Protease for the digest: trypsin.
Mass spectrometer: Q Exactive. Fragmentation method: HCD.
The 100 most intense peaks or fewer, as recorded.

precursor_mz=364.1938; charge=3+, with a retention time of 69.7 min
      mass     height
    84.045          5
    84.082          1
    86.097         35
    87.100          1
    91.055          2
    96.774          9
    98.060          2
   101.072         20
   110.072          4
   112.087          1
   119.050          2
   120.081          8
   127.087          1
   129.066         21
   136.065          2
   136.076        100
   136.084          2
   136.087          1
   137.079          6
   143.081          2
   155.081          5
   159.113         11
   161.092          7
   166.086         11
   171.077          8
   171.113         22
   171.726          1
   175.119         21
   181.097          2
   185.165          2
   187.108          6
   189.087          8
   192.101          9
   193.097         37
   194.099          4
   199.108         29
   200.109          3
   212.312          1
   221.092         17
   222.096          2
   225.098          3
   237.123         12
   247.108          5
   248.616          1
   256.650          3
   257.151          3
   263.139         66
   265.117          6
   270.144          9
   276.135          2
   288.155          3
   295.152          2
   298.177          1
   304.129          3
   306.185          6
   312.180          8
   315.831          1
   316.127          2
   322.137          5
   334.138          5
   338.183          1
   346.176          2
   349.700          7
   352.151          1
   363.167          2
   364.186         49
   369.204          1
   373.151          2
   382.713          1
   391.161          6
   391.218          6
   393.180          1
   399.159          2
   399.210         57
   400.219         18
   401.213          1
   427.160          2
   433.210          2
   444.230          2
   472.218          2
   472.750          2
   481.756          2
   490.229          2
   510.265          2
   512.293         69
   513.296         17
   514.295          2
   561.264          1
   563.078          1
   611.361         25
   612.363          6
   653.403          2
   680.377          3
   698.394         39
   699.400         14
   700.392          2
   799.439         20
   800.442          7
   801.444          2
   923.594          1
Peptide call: AGYTSVISHR (99%)
Monoisotopic mass: 1089.5567 Da
Precursor error: +2.6 ppm
Backbone bonds with an ion: 9 of 9
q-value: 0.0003
Measured neutral mass: 1089.560 Da
Fragment assignments: imm(L/I) at 86.097, imm(L/I) M+1 at 87.100, a2 at 101.072, imm(H) at 110.072, imm(R-NH3) at 112.087, b2 at 129.066, imm(Y) at 136.076, imm(Y) M+1 at 137.079, SV-CO internal at 159.113, TS-CO internal at 161.092, TS-H2O internal at 171.077, y1 at 175.119, SV internal at 187.108, TS internal at 189.087, GY-CO internal at 193.097, GY-CO internal M+1 at 194.099, y3^2 at 200.109, GY internal at 221.092, GY internal M+1 at 222.096, SH internal at 225.098, YT-CO internal at 237.123, YT-H2O internal at 247.108, y4^2 at 256.650, YT internal at 265.117, TSV-H2O internal at 270.144, TSV internal at 288.155, y2-NH3 at 295.152, GYT-H2O internal at 304.129, y5^2 at 306.185, y2 at 312.180, GYT internal at 322.137, YTS-H2O internal at 334.138, ISH internal at 338.183, y6^2 at 349.700, YTS internal at 352.151, precursor^3 at 364.186, y7-H2O^2 at 391.218, b4 at 393.180, y3 at 399.210, y3 M+1 at 400.219, y8-H2O^2 at 472.750, y8^2 at 481.756, y9^2 at 510.265, y4 at 512.293, y4 M+1 at 513.296, y4 M+2 at 514.295, b6-H2O at 561.264, y5 at 611.361, y5 M+1 at 612.363, y6-H2O at 680.377, y6 at 698.394, y6 M+1 at 699.400, y6 M+2 at 700.392, y7 at 799.439, y7 M+1 at 800.442, y7 M+2 at 801.444